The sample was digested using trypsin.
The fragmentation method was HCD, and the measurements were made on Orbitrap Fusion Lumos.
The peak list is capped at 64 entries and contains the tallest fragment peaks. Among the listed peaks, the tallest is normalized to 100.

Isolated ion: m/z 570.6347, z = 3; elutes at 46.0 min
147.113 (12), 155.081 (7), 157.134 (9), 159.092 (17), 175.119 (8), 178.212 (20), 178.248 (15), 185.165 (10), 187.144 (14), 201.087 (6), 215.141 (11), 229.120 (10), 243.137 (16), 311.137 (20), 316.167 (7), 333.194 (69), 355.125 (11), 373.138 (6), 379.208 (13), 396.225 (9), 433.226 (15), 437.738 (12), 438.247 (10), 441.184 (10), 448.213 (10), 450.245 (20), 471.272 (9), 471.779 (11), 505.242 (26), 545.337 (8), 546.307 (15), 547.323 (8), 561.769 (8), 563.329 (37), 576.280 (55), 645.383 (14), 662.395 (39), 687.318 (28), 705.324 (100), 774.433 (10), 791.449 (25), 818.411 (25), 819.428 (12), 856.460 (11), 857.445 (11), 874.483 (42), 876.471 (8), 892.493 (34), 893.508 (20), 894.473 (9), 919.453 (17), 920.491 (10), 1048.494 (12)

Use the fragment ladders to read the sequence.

From precursor m/z 570.6347 and charge 3+, the neutral mass comes to 1708.882 Da.

y ladder, starting at 19.018 for water plus a proton, read from the C-terminus:
y1 147.113: +128.095 = K
y2 333.194: +186.081 = W
y3 448.213: +115.019 = D
y4 505.242: +57.029 = G
y5 576.280: +71.038 = A
y6 705.324: +129.044 = E
y7 818.411: +113.087 = L/I
y8 919.453: +101.042 = T
y9 1048.494: +129.041 = E
From the last y ion up to MH+: 661.40 = an unresolved gap

With a proton (1.007) as the starting point, the b ladder from the N-terminus reads:
b? 379.208: +378.201 = an unresolved gap
b? 450.245: +71.037 = A
b? 563.329: +113.084 = L/I
b? 662.395: +99.066 = V
b? 791.449: +129.054 = E
b? 892.493: +101.044 = T

What the steps support is <378.201>ALVETLEAGDWK; they leave the rest open. Read L as L or I.

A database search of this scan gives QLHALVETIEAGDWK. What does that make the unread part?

- QLH: calculated 378.202, observed 378.201
The whole peptide comes to 1708.878 Da, against 1708.882 measured.

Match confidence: high, 99%
Assignments:
* 147.113 = y1+
* 333.194 = y2+
* 448.213 = y3+
* 505.242 = y4+
* 576.280 = y5+
* 705.324 = y6+
* 818.411 = y7+
* 919.453 = y8+
* 1048.494 = y9+
* 379.208 = b3+
* 450.245 = b4+
* 563.329 = b5+
* 662.395 = b6+
* 791.449 = b7+
* 396.225 = b7++
* 892.493 = b8+
* 316.167 = y2-NH3+
* 687.318 = y6-H2O+
* 433.226 = b4-NH3+
* 546.307 = b5-NH3+
* 645.383 = b6-NH3+
* 874.483 = b8-H2O+
* 437.738 = b8-H2O++
* 187.144 = int. TI-CO
* 201.087 = int. EA
* 215.141 = int. TI
* 229.120 = int. VE
* 373.138 = int. EAGD
* 159.092 = immonium W